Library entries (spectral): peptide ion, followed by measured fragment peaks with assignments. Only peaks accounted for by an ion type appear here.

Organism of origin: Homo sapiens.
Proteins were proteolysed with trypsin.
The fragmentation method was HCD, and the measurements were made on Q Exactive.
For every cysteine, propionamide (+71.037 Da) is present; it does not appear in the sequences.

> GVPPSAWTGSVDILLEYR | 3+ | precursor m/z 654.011
mass=136.0758, height=500 (Y immonium)
mass=157.0973, height=74 (b2+)
mass=158.0916, height=81 (y1-NH3+)
mass=159.0915, height=255 (W immonium)
mass=159.1119, height=82 (internal-SV-CO)
mass=169.1334, height=69 (internal-VP-CO)
mass=175.1192, height=324 (y1+)
mass=187.1083, height=86 (internal-SV)
mass=197.1285, height=81 (internal-VP)
mass=199.1806, height=277 (internal-IL-CO)
mass=201.1234, height=263 (internal-DI-CO)
mass=215.1389, height=135 (internal-LE-CO)
mass=227.1754, height=164 (internal-IL)
mass=229.1179, height=104 (internal-DI)
mass=243.1343, height=111 (internal-LE)
mass=321.1559, height=101 (y2-NH3+)
mass=338.1816, height=532 (y2+)
mass=353.1823, height=109 (internal-PPSA)
mass=467.2257, height=386 (y3+)
mass=539.2602, height=134 (internal-PPSAW)
mass=580.3094, height=1000 (y4+)
mass=693.3936, height=739 (y5+)
mass=806.4818, height=239 (y6+)
mass=902.4767, height=141 (y16++)
mass=921.5046, height=407 (y7+)
mass=1154.5416, height=71 (b12+)
mass=1164.6335, height=116 (y10+)
Estimated probability: 0.99